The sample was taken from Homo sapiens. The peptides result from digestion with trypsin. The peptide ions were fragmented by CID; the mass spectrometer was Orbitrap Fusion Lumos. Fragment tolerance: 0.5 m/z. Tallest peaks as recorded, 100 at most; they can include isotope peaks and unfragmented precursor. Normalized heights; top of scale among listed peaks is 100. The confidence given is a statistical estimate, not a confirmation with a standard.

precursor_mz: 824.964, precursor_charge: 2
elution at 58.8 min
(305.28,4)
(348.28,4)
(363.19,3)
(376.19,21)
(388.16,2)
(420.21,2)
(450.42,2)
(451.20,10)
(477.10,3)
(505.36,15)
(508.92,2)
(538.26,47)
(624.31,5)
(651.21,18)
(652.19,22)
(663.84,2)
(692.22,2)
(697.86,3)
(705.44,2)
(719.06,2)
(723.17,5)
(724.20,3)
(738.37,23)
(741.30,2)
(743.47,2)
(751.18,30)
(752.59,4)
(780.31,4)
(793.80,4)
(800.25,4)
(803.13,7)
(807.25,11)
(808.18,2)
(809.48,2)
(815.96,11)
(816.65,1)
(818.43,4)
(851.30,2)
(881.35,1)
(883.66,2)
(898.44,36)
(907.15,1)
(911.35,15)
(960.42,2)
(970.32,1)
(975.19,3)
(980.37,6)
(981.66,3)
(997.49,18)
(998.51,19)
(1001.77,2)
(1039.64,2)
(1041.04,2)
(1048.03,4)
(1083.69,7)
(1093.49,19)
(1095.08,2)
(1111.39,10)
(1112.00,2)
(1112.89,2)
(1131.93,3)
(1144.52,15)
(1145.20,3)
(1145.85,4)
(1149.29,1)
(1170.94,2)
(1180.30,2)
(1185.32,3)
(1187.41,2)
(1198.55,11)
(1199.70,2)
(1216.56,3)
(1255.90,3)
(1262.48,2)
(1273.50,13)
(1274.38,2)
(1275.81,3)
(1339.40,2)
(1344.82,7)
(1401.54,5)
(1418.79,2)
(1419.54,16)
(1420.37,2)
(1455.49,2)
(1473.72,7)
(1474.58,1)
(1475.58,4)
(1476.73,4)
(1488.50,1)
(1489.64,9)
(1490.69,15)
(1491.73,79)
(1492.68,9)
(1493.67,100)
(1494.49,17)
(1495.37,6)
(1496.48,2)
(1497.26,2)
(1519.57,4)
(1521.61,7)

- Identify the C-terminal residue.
  Lysine, written K.

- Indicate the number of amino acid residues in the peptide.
  9 amino acid residues.

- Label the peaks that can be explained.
  451.20 -> y1, 538.26 -> y2, 651.21 -> y3, 738.37 -> y4, 898.44 -> y5, 997.49 -> y6, 1144.52 -> y7, 1273.50 -> y8, 376.19 -> b1, 505.36 -> b2, 652.19 -> b3, 751.18 -> b4, 911.35 -> b5, 998.51 -> b6, 1111.39 -> b7, 1198.55 -> b8, 1093.49 -> b7-H2O, 348.28 -> a1, 477.10 -> a2, 624.31 -> a3, 815.96 -> precursor-H2O²⁺, 1199.70 -> b8 13C, 1274.38 -> y8 13C

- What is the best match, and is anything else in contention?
  [TMTpro]-AEFVC[Carbamidomethyl]SISK[TMTpro] (secure, 99%)

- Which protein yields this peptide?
  Titin (TTN, Q8WZ42), residues 13496 to 13504.